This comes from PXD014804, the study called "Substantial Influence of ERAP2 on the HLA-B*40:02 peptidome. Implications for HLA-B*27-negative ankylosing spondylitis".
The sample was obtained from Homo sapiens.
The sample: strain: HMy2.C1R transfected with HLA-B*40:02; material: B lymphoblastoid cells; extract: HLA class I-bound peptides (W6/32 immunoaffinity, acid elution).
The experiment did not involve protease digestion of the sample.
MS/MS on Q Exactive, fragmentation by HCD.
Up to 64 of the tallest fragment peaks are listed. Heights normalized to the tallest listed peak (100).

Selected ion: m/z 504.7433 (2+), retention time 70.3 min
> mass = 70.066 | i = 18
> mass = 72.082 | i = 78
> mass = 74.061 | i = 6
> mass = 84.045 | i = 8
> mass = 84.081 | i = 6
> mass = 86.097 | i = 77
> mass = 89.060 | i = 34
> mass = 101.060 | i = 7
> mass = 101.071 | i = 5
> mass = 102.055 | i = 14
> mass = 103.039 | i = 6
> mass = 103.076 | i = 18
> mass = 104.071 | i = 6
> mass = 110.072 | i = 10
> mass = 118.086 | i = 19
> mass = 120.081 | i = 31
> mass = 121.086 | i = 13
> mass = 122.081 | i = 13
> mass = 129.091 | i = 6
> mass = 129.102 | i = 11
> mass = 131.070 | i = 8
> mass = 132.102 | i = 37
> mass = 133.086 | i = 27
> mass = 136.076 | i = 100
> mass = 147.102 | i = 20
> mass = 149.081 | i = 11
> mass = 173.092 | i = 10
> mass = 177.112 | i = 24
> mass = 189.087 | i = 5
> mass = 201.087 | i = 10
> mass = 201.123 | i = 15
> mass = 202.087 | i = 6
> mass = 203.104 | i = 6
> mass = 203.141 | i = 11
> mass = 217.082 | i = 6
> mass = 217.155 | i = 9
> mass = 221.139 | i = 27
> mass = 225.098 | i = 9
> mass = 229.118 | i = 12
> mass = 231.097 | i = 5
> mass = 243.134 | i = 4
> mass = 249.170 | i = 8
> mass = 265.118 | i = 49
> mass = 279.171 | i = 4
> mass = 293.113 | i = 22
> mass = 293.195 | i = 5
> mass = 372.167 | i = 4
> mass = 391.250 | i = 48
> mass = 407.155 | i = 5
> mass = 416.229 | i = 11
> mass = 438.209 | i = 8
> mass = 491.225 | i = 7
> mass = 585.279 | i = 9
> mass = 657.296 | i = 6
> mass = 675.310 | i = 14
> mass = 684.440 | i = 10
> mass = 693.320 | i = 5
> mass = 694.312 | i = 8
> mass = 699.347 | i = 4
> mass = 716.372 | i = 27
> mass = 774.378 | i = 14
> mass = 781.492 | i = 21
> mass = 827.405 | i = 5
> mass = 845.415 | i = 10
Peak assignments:
ion	m/z
Imm-V	72.082
Imm-E-H2O	84.045
Imm-L/I	86.097
Imm-E	102.055
Imm-H	110.072
Imm-F	120.081
y1	132.102
Imm-Y	136.076
internal SH	225.098
a2	265.118
y2	279.171
b2	293.113
internal SHF	372.167
b3	407.155
y3	416.229
internal NVSH	438.209
y6-NH3	699.347
y6	716.372
y7-H2O	827.405
y7	845.415
Top candidate: YENVSHFL
Assignment confidence: 99%
Next best: none
PTMs: none
Elemental formula: C47H65N11O14
Mass error: +0.8 ppm
Bond coverage: 6 of 7
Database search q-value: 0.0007
Protein: Solute carrier family 25 member 32 (SLC25A32, Q9H2D1)
Species: Homo sapiens
Residues the ladder does not order: V4-S5